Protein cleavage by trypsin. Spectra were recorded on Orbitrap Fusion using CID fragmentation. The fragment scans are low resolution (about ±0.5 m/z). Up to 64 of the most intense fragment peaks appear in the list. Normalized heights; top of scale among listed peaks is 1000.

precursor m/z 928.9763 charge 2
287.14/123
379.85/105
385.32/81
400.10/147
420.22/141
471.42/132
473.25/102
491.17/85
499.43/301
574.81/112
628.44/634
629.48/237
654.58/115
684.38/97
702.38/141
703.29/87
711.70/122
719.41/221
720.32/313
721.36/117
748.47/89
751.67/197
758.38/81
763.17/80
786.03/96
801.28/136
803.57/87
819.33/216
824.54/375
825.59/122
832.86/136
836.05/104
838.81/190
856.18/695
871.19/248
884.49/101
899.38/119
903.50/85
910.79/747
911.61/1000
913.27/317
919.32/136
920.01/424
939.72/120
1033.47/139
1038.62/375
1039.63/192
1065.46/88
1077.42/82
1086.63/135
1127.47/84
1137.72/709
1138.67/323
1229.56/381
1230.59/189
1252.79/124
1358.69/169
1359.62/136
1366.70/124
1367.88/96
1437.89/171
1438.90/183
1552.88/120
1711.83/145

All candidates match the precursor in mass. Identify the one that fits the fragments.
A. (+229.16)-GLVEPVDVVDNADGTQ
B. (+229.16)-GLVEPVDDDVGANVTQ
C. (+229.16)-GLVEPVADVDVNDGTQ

Candidate A. Ion types: b and y; matched: 19 for A, 10 for B and 12 for C.

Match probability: 99%
Peak labels: 911.61 (a(7)), 1137.72 (b(9)), 628.44 (b(4)), 920.01 (parent-H2O 2+), 1229.56 (y(12)), 824.54 (b(6)), 1038.62 (b(8)), 1138.67 (b(9) isotope), 720.32 (y(7)), 499.43 (b(3)), 629.48 (b(4) isotope), 819.33 (y(8)), 1039.63 (b(8) isotope), 1230.59 (y(12) isotope), 1438.90 (b(12) isotope), 1437.89 (b(12)), 1358.69 (y(13)), 420.22 (y(4)), 702.38 (y(7)-H2O), 1033.47 (y(10)), 1359.62 (y(13) isotope), 471.42 (a(3)), 1366.70 (b(11)), 1252.79 (b(10)), 287.14 (b(1) or y(3)-H2O), 825.59 (b(6) isotope), 939.72 (b(7)), 1552.88 (b(13)), 721.36 (y(7) isotope), 473.25 (y(5)-H2O), 1367.88 (b(11) isotope), 491.17 (y(5))